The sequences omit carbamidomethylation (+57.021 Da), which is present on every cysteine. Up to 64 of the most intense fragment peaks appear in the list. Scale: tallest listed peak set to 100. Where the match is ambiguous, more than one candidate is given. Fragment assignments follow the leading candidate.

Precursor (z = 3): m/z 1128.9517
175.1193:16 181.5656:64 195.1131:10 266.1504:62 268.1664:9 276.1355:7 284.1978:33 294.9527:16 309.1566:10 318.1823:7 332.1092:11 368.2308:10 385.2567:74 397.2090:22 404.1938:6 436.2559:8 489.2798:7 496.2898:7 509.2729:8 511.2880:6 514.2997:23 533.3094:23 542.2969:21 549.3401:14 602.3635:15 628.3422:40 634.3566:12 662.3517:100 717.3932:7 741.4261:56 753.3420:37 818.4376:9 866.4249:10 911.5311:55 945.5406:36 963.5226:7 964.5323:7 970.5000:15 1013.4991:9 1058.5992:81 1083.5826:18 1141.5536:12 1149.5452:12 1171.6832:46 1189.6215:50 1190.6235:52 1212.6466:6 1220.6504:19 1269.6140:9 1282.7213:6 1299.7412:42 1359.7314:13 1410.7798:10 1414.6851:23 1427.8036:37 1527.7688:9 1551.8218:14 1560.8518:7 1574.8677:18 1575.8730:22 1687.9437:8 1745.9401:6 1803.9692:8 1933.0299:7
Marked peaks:
y1+ +R 175.1193
y3+ +PL 385.2567
y4+ +E 514.2997
y5+ +N 628.3422
y6+ +L 741.4261
y7+ +K(ac) 911.5311
y8+ +F 1058.5992
y9+ +L 1171.6832
y10+ +Q 1299.7412
y11+ +Q 1427.8036
y12+ +F 1574.8677
y13+ +L 1687.9437
y20++ 1220.6504
b2+ +LK(ac) 284.1978
b5+ +PPA 549.3401
b8+ +PK(ac)E 945.5406
y3-NH3+ 368.2308
y4-H2O+ 496.2898
y10-NH3+ 1282.7213
y11-NH3+ 1410.7798
int PP 195.1131
int PPA 266.1504
int K(ac)P 268.1664
int FQ 276.1355
int PPN 309.1566
int FK(ac) 318.1823
int SED 332.1092
int PK(ac)E 397.2090
int FQQ 404.1938
int K(ac)PPA 436.2559
int PPNLS 509.2729
int PPAPK(ac) 533.3094
int PPAPK(ac)E 662.3517
y12+ isotope 1575.8730
Putative peptide: LK(ac)PPAPK(ac)EPPNLSEDLFQQLFK(ac)LNEPLR 0.90
Theoretical neutral mass: 3383.8129 Da; Matched intensity: 66%; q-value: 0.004; Source protein: Chromatin structure-remodeling complex subunit RSC9 (RSC9, Q03124); Species: Saccharomyces cerevisiae; Precursor neutral mass: 3383.833 Da; Stretches of unproven order: L1-K2, P3-A5, P6-E8, P9-D15, P26-L27

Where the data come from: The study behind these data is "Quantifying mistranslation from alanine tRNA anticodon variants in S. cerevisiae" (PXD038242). Organism of origin: Saccharomyces cerevisiae. Sample details: material: cells; medium: medium lacking leucine and uracil. Digestion protease: trypsin. The measurements used Orbitrap Eclipse as the mass spectrometer and HCD for fragmentation.